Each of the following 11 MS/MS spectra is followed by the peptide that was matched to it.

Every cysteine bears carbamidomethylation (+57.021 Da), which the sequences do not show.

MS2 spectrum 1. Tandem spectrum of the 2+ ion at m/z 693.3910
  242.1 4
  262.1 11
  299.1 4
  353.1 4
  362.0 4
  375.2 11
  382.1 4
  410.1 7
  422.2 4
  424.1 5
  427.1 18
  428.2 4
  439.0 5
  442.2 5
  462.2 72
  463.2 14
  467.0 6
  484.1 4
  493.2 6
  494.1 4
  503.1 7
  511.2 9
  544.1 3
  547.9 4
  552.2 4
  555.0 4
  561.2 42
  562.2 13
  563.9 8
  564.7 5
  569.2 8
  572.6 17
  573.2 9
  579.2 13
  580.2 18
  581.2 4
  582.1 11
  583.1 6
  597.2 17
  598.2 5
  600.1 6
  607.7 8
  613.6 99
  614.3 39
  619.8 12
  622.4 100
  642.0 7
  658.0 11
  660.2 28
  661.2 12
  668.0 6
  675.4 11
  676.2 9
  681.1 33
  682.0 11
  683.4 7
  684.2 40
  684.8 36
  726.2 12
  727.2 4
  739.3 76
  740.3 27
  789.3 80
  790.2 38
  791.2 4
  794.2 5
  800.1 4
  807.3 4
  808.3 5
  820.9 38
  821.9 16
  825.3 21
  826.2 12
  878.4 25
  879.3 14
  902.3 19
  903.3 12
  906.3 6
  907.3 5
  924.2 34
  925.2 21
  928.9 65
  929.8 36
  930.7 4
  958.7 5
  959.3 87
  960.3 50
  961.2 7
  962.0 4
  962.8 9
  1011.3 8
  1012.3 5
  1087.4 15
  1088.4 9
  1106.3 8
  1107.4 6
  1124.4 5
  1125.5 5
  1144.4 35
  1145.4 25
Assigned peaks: 375.2 (y3 +LSR); 462.2 (y4 +S); 561.2 (y5 +V); 660.2 (y6 +V); 789.3 (y7 +E); 902.3 (y8 +I); 959.3 (y9 +G); 1087.4 (y10 +Q); 1144.4 (y11 +G); 572.6 (y11++); 622.4 (y12++ +V); 242.1 (b3 +AAV); 299.1 (b4 +G); 427.1 (b5 +Q); 484.1 (b6 +G); 597.2 (b7 +I); 726.2 (b8 +E); 825.3 (b9 +V); 924.2 (b10 +V); 1011.3 (b11 +S); 1124.4 (b12 +L); 410.1 (b5-NH3); 467.0 (b6-NH3); 580.2 (b7-NH3); 807.3 (b9-H2O); 808.3 (b9-NH3); 906.3 (b10-H2O); 1106.3 (b12-H2O); 684.2 (precursor-H2O++); 428.2 (b5 iso1); 463.2 (y4 iso1); 562.2 (y5 iso1); 581.2 (b7-NH3 iso1); 598.2 (b7 iso1); 661.2 (y6 iso1); 727.2 (b8 iso1); 790.2 (y7 iso1); 826.2 (b9 iso1); 903.3 (y8 iso1); 925.2 (b10 iso1); 960.3 (y9 iso1); 1012.3 (b11 iso1); 1088.4 (y10 iso1); 1145.4 (y11 iso1)
First choice: AAVGQGIEVVSLSR
How sure: very high

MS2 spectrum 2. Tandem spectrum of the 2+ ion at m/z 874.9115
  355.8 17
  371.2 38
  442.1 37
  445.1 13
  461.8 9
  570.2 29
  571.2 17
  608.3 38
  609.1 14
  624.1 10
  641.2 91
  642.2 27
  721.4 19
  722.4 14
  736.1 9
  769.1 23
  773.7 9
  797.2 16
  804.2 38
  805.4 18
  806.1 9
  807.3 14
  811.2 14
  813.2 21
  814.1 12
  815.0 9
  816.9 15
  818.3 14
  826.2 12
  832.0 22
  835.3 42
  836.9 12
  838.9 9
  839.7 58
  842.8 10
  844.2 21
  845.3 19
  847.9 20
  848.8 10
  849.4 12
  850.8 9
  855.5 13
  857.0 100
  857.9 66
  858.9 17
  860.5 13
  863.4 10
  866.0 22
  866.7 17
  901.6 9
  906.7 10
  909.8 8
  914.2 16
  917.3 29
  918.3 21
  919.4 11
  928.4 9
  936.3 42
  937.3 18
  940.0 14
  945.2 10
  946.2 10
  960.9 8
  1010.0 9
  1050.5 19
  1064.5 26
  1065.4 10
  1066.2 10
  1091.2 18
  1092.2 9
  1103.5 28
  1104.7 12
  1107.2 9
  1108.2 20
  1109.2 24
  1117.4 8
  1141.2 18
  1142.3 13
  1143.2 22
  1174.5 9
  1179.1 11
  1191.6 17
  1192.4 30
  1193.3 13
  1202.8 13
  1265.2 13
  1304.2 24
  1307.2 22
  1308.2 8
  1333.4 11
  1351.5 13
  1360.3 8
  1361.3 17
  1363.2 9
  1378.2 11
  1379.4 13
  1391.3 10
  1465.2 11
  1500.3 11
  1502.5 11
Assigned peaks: 445.1 (y4); 608.3 (y5 +Y); 721.4 (y6 +L); 835.3 (y7 +N); 936.3 (y8 +T); 1064.5 (y9 +Q); 1192.4 (y10 +Q); 813.2 (b8); 914.2 (b9 +T); 818.3 (y7-NH3); 866.0 (precursor-H2O++); 609.1 (y5 iso1); 814.1 (b8 iso1); 937.3 (y8 iso1); 1065.4 (y9 iso1); 1193.3 (y10 iso1)
First choice: DPADSAQQTNLYNVGR
How sure: very high

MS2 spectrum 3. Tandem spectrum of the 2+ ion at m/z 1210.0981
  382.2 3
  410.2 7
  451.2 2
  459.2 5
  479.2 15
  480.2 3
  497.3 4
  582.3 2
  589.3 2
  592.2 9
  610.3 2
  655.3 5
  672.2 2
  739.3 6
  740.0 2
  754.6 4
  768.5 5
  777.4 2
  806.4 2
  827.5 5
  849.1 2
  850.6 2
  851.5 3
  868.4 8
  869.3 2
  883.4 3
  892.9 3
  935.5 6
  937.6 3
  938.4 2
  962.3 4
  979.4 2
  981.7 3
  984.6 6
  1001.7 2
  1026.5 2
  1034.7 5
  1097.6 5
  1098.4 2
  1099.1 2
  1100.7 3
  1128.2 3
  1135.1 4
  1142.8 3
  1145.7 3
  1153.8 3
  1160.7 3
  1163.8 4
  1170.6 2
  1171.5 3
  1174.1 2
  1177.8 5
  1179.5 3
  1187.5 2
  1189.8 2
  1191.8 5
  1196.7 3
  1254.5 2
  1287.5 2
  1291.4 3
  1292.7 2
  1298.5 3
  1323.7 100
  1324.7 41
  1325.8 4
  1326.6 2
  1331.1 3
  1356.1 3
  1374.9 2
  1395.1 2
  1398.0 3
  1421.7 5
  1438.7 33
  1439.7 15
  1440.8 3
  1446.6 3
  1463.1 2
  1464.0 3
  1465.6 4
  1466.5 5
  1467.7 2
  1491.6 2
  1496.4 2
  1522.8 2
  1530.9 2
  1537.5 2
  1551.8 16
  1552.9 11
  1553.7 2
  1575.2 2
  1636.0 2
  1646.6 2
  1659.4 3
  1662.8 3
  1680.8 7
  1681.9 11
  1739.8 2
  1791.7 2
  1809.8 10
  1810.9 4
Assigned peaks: 655.3 (y5); 768.5 (y6 +I); 883.4 (y7 +D); 984.6 (y8 +T); 1097.6 (y9 +I); 1323.7 (y11 +PE); 1438.7 (y12 +D); 1551.8 (y13 +I); 1680.8 (y14 +E); 1809.8 (y15 +E); 410.2 (b4); 497.3 (b5 +S); 610.3 (b6 +L); 739.3 (b7 +E); 868.4 (b8 +E); 1421.7 (y12-NH3); 1662.8 (y14-H2O); 479.2 (b5-H2O); 592.2 (b6-H2O); 851.5 (b8-NH3); 382.2 (a4); 582.3 (a6); 869.3 (b8 iso1); 1098.4 (y9 iso1); 1324.7 (y11 iso1); 1439.7 (y12 iso1); 1552.9 (y13 iso1); 1810.9 (y15 iso1)
First choice: (-17.03)-QLNASLEEIDPEITDIIEHEK
How sure: very high

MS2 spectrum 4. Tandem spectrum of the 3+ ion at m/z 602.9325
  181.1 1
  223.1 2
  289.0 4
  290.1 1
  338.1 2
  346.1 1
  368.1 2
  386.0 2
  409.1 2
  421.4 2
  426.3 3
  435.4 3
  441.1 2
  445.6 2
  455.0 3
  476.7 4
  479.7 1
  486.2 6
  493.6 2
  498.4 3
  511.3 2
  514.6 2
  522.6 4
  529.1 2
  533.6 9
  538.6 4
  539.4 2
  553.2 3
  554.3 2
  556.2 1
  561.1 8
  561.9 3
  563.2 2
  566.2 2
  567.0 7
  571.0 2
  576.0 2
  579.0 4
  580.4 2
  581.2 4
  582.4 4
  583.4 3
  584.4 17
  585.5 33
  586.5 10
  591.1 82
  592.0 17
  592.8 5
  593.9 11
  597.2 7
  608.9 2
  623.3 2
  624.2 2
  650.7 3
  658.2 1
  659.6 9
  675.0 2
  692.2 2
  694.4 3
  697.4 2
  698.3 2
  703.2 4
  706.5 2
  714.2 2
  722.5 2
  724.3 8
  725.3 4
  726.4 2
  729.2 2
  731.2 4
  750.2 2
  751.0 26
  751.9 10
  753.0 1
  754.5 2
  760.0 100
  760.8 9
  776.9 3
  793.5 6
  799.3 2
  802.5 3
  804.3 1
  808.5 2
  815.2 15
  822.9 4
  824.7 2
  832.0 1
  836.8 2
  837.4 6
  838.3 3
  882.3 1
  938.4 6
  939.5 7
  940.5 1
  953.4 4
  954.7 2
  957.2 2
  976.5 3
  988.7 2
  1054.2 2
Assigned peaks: 561.1 (y5); 724.3 (y6 +Y); 837.4 (y7 +I); 938.4 (y8 +T); 567.0 (y10++ +GH); 659.6 (y12++ +NA); 760.0 (y15++ +GGS); 289.0 (b2 +CQ); 802.5 (b15++); 751.0 (y15-H2O++); 533.6 (b11-H2O++ or b11-NH3++); 815.2 (y16-H2O++ or y16-NH3++); 561.9 (y5 iso1); 725.3 (y6 iso1); 838.3 (y7 iso1)
First choice: CQGGSNAGHTIYNNEGK
How sure: very high

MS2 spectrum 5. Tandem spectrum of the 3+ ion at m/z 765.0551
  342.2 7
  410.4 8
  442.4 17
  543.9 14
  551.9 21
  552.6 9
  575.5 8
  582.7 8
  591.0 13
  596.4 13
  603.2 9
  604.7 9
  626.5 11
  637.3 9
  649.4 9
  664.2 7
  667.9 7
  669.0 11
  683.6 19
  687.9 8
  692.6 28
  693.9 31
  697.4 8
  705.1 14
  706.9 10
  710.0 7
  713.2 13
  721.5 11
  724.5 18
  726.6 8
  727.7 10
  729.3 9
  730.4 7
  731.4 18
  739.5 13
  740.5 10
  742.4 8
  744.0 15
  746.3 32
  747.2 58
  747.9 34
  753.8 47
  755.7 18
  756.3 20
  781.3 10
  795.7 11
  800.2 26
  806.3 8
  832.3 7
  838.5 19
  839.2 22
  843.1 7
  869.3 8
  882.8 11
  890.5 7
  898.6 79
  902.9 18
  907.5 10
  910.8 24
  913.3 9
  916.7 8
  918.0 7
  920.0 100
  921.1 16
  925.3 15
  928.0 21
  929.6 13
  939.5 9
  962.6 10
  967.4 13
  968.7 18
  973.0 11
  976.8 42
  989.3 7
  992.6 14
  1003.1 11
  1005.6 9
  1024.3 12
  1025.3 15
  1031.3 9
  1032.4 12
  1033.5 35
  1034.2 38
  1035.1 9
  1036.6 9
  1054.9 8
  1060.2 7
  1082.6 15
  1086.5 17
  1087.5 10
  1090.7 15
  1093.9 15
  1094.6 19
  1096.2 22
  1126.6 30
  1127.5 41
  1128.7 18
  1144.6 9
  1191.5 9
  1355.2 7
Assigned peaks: 1144.6 (y10); 731.4 (y13++ +FVA); 838.5 (y15++ +DV); 920.0 (y16++ +Y); 976.8 (y17++ +L); 1033.5 (y18++ +N); 1090.7 (y19++ +N); 342.2 (b3 +INN); 832.3 (b7); 575.5 (b10++ +FVA); 753.8 (b14++)
First choice: INNLYDVFVAIAGDEFEHVK
How sure: very high

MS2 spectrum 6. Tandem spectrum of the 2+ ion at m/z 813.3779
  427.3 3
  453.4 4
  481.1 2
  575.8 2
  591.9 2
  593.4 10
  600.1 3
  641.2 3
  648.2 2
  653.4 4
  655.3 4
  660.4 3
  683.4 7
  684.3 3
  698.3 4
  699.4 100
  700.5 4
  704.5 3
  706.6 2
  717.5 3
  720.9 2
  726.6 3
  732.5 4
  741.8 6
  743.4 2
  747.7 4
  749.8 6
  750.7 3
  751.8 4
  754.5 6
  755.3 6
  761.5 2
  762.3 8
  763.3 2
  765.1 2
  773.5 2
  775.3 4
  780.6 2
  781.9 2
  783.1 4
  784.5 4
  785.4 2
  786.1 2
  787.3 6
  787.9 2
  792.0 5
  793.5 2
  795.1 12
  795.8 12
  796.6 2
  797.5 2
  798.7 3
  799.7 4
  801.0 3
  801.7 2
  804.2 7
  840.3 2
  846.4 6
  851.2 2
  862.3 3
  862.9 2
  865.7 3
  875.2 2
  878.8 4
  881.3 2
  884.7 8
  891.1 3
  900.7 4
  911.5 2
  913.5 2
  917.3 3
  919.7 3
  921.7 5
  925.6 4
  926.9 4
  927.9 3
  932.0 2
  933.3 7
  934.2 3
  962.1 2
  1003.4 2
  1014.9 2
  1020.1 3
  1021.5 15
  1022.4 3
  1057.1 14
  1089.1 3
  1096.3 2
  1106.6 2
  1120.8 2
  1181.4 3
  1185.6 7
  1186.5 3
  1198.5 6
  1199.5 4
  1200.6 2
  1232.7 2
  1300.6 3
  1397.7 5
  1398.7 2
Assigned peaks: 925.6 (y9); 593.4 (y11++ +PY); 1300.6 (y12 +D); 1397.7 (y13 +P); 699.4 (y13++); 683.4 (b6-H2O); 846.4 (b7-H2O); 684.3 (b6-H2O iso1); 1398.7 (y13 iso1)
First choice: EVPDPYYGGPAGFEK
How sure: very high

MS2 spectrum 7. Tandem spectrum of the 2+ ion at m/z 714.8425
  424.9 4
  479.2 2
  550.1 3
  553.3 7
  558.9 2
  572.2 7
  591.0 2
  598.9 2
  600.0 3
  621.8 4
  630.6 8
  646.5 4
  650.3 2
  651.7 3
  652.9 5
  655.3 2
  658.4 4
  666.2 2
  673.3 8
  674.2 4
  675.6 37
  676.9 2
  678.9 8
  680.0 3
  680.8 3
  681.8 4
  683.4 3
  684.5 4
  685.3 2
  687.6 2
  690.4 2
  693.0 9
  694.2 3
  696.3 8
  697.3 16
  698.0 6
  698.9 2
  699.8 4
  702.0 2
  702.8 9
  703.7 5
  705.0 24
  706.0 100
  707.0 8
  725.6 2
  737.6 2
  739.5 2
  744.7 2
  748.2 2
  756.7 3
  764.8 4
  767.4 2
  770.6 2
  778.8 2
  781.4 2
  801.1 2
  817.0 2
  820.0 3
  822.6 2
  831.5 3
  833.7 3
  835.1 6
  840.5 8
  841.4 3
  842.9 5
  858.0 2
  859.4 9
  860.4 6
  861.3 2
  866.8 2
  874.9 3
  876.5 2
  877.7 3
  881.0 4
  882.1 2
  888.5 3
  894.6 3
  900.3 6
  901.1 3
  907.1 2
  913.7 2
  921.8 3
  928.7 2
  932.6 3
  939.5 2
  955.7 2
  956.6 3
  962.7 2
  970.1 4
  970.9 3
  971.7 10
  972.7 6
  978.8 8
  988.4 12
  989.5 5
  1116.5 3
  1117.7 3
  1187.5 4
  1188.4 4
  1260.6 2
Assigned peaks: 572.2 (y4); 673.3 (y5 +T); 859.4 (y6 +W); 988.4 (y7 +E); 1116.5 (y8 +Q); 1187.5 (y9 +A); 655.3 (y5-H2O); 553.3 (b5-NH3); 840.5 (b7-NH3); 706.0 (precursor-H2O++); 674.2 (y5 iso1); 860.4 (y6 iso1); 989.5 (y7 iso1); 1188.4 (y9 iso1)
First choice: QLAQEWTFYDK
How sure: very high

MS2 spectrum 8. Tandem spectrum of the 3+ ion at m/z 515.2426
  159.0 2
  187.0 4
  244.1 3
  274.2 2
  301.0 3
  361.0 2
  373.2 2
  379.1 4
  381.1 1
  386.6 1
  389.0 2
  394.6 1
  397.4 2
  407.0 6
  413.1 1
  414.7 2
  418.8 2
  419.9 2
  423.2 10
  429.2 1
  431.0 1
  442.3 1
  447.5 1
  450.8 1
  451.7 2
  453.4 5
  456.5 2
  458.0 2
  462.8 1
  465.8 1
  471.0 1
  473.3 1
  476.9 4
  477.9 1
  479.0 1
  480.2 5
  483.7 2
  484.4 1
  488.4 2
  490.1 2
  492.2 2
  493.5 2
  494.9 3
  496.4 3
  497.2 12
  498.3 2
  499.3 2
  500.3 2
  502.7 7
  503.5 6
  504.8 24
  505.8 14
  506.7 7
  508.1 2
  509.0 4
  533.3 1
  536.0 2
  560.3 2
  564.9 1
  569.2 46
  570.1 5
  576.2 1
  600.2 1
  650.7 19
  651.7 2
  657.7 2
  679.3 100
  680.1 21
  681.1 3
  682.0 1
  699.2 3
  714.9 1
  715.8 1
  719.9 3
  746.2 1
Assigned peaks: 423.2 (y8++); 504.8 (y9++ +Y); 569.2 (y10++ +E); 650.7 (y11++ +Y); 679.3 (y12++ +G); 187.0 (b2 +DA); 244.1 (b3 +G); 407.0 (b4 +Y); 536.0 (b5 +E); 699.2 (b6 +Y); 159.0 (a2)
First choice: DAGYEYGTTTGRPR
How sure: very high

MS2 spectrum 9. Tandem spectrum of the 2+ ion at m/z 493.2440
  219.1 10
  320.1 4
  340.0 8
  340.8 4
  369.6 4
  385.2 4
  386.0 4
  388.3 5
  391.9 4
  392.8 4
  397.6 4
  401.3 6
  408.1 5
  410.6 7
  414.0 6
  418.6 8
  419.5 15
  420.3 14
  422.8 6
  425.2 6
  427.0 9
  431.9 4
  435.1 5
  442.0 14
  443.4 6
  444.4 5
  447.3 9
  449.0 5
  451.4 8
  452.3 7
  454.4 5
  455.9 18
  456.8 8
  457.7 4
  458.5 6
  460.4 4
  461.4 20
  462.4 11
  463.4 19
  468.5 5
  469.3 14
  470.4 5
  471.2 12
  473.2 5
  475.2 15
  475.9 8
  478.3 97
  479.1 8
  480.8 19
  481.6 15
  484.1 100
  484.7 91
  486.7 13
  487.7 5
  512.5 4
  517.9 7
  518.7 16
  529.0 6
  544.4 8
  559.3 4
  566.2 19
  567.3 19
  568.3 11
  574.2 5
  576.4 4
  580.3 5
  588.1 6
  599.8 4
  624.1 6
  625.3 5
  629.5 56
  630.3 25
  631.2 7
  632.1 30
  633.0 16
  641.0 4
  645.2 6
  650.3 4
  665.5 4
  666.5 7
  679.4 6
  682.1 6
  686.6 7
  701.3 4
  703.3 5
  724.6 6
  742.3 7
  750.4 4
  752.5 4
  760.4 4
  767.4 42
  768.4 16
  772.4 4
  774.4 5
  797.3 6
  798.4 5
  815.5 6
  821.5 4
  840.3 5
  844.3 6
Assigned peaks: 567.3 (y4); 767.4 (y6 +TV); 219.1 (b2 +AM(+15.99)); 320.1 (b3 +T); 566.2 (b5 +VF); 401.3 (b4-H2O); 484.1 (precursor-H2O++); 768.4 (y6 iso1)
First choice: AM(+15.99)TVFWSK
How sure: very high

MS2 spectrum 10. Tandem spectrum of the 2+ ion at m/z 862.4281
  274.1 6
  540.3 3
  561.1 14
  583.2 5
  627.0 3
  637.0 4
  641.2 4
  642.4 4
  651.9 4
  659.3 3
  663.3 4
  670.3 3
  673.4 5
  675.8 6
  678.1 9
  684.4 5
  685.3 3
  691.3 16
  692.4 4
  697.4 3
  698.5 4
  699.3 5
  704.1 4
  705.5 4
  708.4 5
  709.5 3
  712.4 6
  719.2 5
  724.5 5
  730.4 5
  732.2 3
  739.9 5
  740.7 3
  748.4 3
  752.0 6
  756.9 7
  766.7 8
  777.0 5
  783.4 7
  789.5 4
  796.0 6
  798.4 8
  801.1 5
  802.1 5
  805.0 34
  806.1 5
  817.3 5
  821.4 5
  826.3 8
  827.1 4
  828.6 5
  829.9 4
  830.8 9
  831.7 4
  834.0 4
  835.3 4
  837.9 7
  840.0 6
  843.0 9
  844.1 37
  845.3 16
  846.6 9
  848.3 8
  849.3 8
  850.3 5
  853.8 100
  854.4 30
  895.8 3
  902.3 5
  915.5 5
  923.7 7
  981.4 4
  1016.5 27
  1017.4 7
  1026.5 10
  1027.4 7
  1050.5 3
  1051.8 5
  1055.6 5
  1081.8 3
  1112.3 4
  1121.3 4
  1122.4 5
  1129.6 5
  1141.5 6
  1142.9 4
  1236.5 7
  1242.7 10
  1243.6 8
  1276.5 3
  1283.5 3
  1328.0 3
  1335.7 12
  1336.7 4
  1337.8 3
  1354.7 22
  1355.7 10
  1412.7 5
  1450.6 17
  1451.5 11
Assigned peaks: 274.1 (y2 +VR); 1026.5 (y9); 1141.5 (y10 +D); 1242.7 (y11 +T); 1355.7 (y12 +I); 805.0 (y15++ +GPV); 698.5 (b7); 1335.7 (b13); 1450.6 (b14 +D); 817.3 (b8-H2O); 670.3 (a7); 853.8 (precursor-H2O++); 1027.4 (y9 iso1); 1243.6 (y11 iso1); 1336.7 (b13 iso1); 1451.5 (b14 iso1)
First choice: DGPVITDHGNMVVDVR
How sure: very high

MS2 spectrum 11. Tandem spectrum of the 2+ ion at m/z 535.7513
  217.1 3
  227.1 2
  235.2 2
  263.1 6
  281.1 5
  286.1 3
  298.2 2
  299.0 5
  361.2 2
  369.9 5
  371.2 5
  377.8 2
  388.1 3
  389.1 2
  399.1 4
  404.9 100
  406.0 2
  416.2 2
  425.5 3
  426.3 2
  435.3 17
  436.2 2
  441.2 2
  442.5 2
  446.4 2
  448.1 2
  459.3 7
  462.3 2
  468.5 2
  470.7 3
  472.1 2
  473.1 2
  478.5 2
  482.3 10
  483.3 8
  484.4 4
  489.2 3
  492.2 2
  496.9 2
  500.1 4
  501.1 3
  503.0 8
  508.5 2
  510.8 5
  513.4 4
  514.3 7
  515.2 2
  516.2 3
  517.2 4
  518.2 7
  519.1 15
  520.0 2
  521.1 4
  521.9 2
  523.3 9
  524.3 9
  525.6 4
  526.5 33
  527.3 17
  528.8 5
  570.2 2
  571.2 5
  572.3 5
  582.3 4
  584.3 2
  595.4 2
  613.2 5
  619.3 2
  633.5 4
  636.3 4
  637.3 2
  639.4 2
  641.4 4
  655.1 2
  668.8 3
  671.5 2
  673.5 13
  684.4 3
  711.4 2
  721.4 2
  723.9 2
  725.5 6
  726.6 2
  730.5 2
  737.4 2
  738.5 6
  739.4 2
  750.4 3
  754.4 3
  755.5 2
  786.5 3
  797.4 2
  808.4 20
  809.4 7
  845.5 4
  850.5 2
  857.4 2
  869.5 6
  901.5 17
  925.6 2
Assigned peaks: 435.3 (y3 +YPR); 582.3 (y4 +F); 711.4 (y5 +E); 808.4 (y6 +P); 404.9 (y6++); 263.1 (b2 +FD); 489.2 (b4 +PE); 636.3 (b5 +F); 235.2 (a2); 526.5 (precursor-H2O++); 436.2 (y3 iso1); 637.3 (b5 iso1); 809.4 (y6 iso1)
First choice: FDPEFYPR
How sure: very high

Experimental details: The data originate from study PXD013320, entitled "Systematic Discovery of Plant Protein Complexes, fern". In terms of species, the sample is from Ceratopteris richardii. Protein digestion was performed with trypsin. Instrument = Orbitrap Fusion. Fragments were measured at unit resolution, so match them within 0.5 m/z.